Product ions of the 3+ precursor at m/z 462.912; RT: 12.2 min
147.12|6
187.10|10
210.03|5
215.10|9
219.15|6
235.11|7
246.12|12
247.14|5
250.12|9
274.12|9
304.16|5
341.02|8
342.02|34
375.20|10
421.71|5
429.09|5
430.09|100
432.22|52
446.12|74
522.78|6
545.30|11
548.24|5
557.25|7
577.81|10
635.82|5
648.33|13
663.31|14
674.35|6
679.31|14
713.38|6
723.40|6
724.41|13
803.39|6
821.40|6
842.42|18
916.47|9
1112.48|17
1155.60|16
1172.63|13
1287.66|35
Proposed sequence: VDQKLEELGAER
Confidence: 0.99
Modifications: none | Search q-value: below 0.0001 | Measured neutral mass: 1385.714 Da | Residues whose order the peaks leave open: E11-R12
Fragment ions:
215.10: b2
304.16: y2
375.20: y3
421.71: b7++
432.22: y4
522.78: y9++
545.30: y5
577.81: y10-H2O++
635.82: y11-NH3++
674.35: y6
713.38: b6
803.39: y7
842.42: b7
916.47: y8
1155.60: y10-NH3
1172.63: y10
1287.66: y11

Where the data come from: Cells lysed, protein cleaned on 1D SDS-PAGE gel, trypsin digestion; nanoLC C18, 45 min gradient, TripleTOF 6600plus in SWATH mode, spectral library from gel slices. Sample conditions: organism: Schwanniomyces etchellsii; strain: CECT 11406; material: yeast cells. The peptides come from proteins digested with trypsin. Analysis was carried out on TripleTOF 6600+.